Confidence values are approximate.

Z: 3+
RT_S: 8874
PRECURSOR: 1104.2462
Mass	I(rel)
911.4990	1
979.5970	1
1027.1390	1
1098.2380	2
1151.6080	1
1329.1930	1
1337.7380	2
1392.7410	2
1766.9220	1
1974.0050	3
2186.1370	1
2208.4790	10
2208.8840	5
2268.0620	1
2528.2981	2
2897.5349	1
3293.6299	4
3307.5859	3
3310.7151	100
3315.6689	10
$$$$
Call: WNLLQQQTTTTSSKNLEPLFETYLSVLR, probability 60%; else something unlisted, probability 40%
Neutral mass: 3309.717 Da
Explained peaks:
m/z 1337.7380: y11
m/z 911.4990: y15++
m/z 2528.2981: y22
m/z 1392.7410: y24++
m/z 2897.5349: y25
m/z 1974.0050: b17
m/z 1098.2380: p-H2O+++
m/z 3310.7151: p

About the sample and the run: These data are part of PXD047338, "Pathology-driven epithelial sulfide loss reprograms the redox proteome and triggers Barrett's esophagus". Species of origin: Homo sapiens. Proteolytic enzyme: trypsin. Measurements were performed with timsTOF Pro 2 as the instrument.